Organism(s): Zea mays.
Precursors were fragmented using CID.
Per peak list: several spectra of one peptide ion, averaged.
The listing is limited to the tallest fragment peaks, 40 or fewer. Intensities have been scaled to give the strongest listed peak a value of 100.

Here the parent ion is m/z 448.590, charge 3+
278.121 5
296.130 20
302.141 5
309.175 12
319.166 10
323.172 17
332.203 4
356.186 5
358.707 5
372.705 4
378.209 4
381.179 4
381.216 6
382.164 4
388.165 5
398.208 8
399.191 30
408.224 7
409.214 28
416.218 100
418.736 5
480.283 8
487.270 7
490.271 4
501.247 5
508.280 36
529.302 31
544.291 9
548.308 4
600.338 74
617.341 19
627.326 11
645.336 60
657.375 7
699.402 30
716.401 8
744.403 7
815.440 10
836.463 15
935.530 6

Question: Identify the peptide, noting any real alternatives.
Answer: {"TGHLVHVAIPGSR": "99%"}

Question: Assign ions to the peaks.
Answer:
* 416.218 = y4
* 600.338 = y6
* 645.336 = b6
* 508.280 = b5
* 529.302 = y5
* 399.191 = y4-NH3
* 699.402 = y7
* 409.214 = b4
* 296.130 = b3
* 617.341 = a6
* 323.172 = b6^2+
* 836.463 = y8
* 627.326 = b6-H2O
* 319.166 = y3
* 815.440 = b8
* 716.401 = a7
* 398.208 = y4-H2O
* 480.283 = a5
* 744.403 = b7
* 408.224 = b8^2+
* 487.270 = int. HLVH
* 935.530 = y9
* 381.216 = a4
* 278.121 = b3-H2O
* 418.736 = y8^2+
* 302.141 = y3-NH3
* 490.271 = b5-H2O
* 372.705 = b7^2+

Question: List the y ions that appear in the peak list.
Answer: y3, y4, y5, y6, y7, y8 and y9.

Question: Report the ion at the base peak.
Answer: That's y4 at m/z 416.218, in other words the last 4 residues (PGSR), charge 1+.

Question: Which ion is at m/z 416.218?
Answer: m/z 416.218: y4, the last 4 residues (PGSR), charge 1+.